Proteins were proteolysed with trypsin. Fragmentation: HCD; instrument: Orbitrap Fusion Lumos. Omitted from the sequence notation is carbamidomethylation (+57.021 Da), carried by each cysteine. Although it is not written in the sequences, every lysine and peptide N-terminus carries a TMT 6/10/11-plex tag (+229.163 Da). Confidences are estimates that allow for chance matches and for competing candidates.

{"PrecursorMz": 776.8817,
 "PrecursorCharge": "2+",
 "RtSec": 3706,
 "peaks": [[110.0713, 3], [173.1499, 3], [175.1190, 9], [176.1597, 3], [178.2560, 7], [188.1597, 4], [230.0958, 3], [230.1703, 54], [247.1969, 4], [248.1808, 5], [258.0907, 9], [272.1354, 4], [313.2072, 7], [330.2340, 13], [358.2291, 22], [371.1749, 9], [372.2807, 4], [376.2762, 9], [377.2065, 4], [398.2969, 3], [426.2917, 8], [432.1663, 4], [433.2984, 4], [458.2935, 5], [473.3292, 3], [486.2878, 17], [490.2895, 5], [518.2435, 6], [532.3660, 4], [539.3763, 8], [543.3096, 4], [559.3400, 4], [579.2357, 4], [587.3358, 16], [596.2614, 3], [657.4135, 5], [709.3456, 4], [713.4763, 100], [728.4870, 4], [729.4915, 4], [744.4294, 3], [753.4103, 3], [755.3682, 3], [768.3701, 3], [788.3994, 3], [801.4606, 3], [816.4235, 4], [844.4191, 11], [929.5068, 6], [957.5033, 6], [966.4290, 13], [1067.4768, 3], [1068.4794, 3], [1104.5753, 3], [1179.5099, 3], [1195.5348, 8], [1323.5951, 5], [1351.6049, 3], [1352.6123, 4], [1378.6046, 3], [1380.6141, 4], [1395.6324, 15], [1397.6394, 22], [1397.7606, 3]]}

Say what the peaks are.
m/z 175.1190: y1
m/z 230.1703: tag ion
m/z 272.1354: y2-NH3
m/z 330.2340: a1
m/z 358.2291: b1
m/z 371.1749: int. PCL
m/z 432.1663: y3-NH3
m/z 458.2935: a2
m/z 486.2878: b2
m/z 518.2435: int. PCLF
m/z 559.3400: a3
m/z 579.2357: y4-NH3
m/z 587.3358: b3
m/z 596.2614: y4
m/z 709.3456: y5
m/z 768.3701: p-NH3^2
m/z 816.4235: a5
m/z 844.4191: b5
m/z 929.5068: a6
m/z 957.5033: b6
m/z 966.4290: y7
m/z 1067.4768: y8
m/z 1068.4794: y8 13C
m/z 1104.5753: b7
m/z 1195.5348: y9

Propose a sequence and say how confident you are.
QQTPCLFCNR
Assignment confidence: secure

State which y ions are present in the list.
y1, y4, y5, y7, y8 and y9.

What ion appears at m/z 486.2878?
The annotation at m/z 486.2878 is b2, which stands for the first 2 residues (QQ), charge 1+.

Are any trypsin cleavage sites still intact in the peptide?
No missed cleavages.